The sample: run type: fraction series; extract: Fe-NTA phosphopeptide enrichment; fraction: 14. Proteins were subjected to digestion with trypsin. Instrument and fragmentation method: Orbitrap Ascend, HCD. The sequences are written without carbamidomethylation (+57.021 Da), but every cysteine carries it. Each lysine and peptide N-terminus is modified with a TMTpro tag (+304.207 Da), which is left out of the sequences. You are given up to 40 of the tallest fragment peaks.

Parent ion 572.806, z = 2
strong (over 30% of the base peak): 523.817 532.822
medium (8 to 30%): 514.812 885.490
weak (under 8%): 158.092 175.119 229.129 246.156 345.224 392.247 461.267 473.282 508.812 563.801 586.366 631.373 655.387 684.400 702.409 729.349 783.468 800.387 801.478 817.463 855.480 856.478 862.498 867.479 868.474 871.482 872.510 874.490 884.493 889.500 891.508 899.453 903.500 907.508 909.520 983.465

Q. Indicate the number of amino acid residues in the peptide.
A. The peptide is 8 residues long.

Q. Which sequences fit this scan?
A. SS(+79.97)LGAVAR 0.98

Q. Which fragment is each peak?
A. 158.09 y1-NH3 | 175.12 y1 | 229.13 y2-NH3 | 246.16 y2 | 345.22 y3 | 392.25 b1 | 461.27 b2-H3PO4 | 473.28 y5 | 523.82 precursor-H3PO4(2+) | 563.80 precursor-H2O(2+) | 586.37 y6 | 631.37 b4-H3PO4 | 655.39 y7-H3PO4 | 702.41 b5-H3PO4 | 729.35 b4 | 800.39 b5 | 801.48 b6-H3PO4 | 872.51 b7-H3PO4 | 899.45 b6

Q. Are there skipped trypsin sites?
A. None present.

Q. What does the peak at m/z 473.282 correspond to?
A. Ion: y5. m/z: 473.282. Corresponds to the last 5 residues (GAVAR), charge 1+.

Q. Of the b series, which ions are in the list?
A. b1, b4, b5 and b6.

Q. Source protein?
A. G-protein coupled receptor-associated sorting protein 2 (GPRASP2, Q96D09), residues 429 to 436.